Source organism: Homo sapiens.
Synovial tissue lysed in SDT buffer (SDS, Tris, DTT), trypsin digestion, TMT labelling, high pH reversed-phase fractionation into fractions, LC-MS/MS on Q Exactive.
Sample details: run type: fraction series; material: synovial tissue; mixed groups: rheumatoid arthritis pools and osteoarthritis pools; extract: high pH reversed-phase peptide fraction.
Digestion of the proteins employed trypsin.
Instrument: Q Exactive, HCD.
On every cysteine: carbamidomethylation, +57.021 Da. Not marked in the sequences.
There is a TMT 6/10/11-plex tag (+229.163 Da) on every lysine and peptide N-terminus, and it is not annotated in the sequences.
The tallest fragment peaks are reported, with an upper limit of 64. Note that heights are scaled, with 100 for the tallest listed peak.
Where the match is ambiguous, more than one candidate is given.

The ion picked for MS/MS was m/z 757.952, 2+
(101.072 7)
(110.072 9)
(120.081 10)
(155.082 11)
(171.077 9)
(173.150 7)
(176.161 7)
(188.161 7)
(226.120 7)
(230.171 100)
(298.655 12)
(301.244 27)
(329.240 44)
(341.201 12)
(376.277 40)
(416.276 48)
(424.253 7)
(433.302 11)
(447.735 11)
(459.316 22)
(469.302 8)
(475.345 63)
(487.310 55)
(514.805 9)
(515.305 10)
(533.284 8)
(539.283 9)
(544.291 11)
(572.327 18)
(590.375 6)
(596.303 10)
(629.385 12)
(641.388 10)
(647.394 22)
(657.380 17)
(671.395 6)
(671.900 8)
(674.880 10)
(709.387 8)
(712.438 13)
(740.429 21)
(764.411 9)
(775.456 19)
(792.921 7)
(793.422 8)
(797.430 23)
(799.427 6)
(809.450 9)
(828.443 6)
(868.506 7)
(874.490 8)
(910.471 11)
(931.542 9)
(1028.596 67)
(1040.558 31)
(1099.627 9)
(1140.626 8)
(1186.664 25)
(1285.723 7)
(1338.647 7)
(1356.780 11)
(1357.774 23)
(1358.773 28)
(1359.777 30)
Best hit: VSAPGVQGDVK (99%)
Bond coverage: 10 of 10
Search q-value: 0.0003
From protein: Neuroblast differentiation-associated protein AHNAK (AHNAK, Q09666)
Precursor neutral mass: 1513.889 Da
Peak labels:
| m/z | ion |
|---|---|
| 376.28 | y1 |
| 475.35 | y2 |
| 590.38 | y3 |
| 647.39 | y4 |
| 775.46 | y5 |
| 931.54 | y7 |
| 1028.60 | y8 |
| 514.81 | y8++ |
| 1099.63 | y9 |
| 1186.66 | y10 |
| 329.24 | b1 |
| 416.28 | b2 |
| 487.31 | b3 |
| 641.39 | b5 |
| 868.51 | b7 |
| 1040.56 | b9 |
| 629.39 | y4-H2O |
| 469.30 | b3-H2O |
| 301.24 | a1 |
| 459.32 | a3 |
| 155.08 | int(PG) |
| 226.12 | int(APG) |
| 101.07 | Imm-Q |
| 230.17 | tag ion |
| 515.31 | y8++ 13C |